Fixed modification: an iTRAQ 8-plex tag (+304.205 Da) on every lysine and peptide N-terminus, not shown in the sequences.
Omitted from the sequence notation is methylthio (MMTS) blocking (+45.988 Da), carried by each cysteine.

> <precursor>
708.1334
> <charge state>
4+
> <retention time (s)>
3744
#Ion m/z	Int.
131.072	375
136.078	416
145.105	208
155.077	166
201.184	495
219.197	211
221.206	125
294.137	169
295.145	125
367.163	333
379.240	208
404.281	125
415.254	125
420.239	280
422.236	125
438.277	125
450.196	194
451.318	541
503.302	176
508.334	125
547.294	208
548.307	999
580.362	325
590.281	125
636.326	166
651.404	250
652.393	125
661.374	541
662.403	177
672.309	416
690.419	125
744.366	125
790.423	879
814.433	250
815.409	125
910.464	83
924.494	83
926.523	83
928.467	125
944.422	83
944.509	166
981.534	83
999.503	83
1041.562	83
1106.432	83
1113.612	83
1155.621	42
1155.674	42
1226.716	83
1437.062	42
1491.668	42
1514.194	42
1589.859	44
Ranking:
1) DAGIEPGPDTYLALLNAYAEK, very likely, 90%
Modified residues: only the fixed ones; Elemental formula: C114[13C]14H201N29[15N]2O40; Calculated monoisotopic mass: 2828.5057 Da; Precursor error: -0.4 ppm; Intensity explained: 46%; Cleavages seen: 9 of 20; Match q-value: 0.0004; Protein: Leucine-rich PPR motif-containing protein, mitochondrial (LRPPRC, P42704); Protein's organism: Homo sapiens; Measured neutral mass: 2828.504 Da; Order taken from the database: A2-G3, P6-G7, D9-Y18
Identified fragments: 136.078 immonium Y, 367.163 int PGPD, 420.239 b1, 451.318 y1, 548.307 b3, 580.362 y2, 590.281 int PDTYL, 651.404 y3, 661.374 b4, 790.423 b5, 944.509 b7, 981.534 y6-H2O, 1041.562 b8

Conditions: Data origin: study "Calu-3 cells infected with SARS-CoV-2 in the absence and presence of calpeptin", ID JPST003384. The sample analysed here came from Homo sapiens. Recorded for this sample: strain: Calu-3; material: cells. Proteins were digested with trypsin. The peptides were measured on TripleTOF 5600.